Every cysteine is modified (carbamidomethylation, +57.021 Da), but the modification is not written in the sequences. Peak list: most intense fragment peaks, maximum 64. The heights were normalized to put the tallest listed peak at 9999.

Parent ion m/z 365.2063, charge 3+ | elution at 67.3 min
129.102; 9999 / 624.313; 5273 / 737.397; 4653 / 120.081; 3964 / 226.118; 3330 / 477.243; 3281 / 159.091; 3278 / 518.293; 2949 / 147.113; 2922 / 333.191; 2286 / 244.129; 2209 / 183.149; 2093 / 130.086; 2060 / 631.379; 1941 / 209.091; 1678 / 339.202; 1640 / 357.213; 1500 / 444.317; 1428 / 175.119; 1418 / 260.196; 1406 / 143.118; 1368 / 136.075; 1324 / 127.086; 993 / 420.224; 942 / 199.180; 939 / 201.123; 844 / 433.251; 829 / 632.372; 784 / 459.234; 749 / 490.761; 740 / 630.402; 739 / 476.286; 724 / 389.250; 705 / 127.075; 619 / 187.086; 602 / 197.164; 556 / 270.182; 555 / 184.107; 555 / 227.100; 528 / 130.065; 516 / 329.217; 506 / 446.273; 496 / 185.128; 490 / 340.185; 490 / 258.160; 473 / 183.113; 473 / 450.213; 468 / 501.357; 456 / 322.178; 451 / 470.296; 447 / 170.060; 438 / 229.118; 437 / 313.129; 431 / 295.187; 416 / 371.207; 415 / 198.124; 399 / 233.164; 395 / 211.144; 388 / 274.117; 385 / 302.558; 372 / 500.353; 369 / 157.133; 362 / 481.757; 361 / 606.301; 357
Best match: LDKLFGSWK
Estimated confidence: 0.99
Elemental formula: C53H80N12O13; Monoisotopic mass: 1092.5968 Da; Mass error: +0.3 ppm; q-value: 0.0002; Protein match: Large ribosomal subunit protein uL4 C-terminal domain-containing protein (GEV33_014065, A0A8J6H6P5); Position in protein: 277-285; Protein's organism: Tenebrio molitor; Measured neutral mass: 1092.597 Da
Marked peaks:
129.102; 9999 "y1-H2O" / 624.313; 5273 "y5" / 737.397; 4653 "y6" / 120.081; 3964 "imm. F" / 226.118; 3330 "n/a" / 477.243; 3281 "y4" / 159.091; 3278 "imm. W" / 518.293; 2949 "n/a" / 147.113; 2922 "y1" / 333.191; 2286 "y2" / 244.129; 2209 "int DK" / 183.149; 2093 "n/a" / 130.086; 2060 "y1-NH3" / 631.379; 1941 "n/a" / 209.091; 1678 "n/a" / 339.202; 1640 "b3-H2O" / 357.213; 1500 "b3" / 444.317; 1428 "n/a" / 175.119; 1418 "n/a" / 260.196; 1406 "n/a" / 143.118; 1368 "n/a" / 136.075; 1324 "n/a" / 127.086; 993 "n/a" / 420.224; 942 "y3" / 199.180; 939 "n/a" / 201.123; 844 "a2" / 433.251; 829 "y7 2+" / 632.372; 784 "n/a" / 459.234; 749 "y4-H2O" / 490.761; 740 "y8 2+" / 630.402; 739 "n/a" / 476.286; 724 "n/a" / 389.250; 705 "n/a" / 127.075; 619 "n/a" / 187.086; 602 "n/a" / 197.164; 556 "n/a" / 270.182; 555 "n/a" / 184.107; 555 "n/a" / 227.100; 528 "n/a" / 130.065; 516 "n/a" / 329.217; 506 "a3" / 446.273; 496 "int KLFG" / 185.128; 490 "n/a" / 340.185; 490 "b3-NH3" / 258.160; 473 "n/a" / 183.113; 473 "n/a" / 450.213; 468 "n/a" / 501.357; 456 "n/a" / 322.178; 451 "n/a" / 470.296; 447 "b4" / 170.060; 438 "n/a" / 229.118; 437 "b2" / 313.129; 431 "n/a" / 295.187; 416 "n/a" / 371.207; 415 "n/a" / 198.124; 399 "n/a" / 233.164; 395 "n/a" / 211.144; 388 "n/a" / 274.117; 385 "int SW" / 302.558; 372 "n/a" / 500.353; 369 "n/a" / 157.133; 362 "n/a" / 481.757; 361 "y8-H2O 2+" / 606.301; 357 "y5-H2O"

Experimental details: Sampled organism(s): Tenebrio molitor. Sample details: material: ovary; time: 1 days post-eclosion. enzyme=trypsin. The fragmentation method was HCD, and the measurements were made on Q Exactive HF.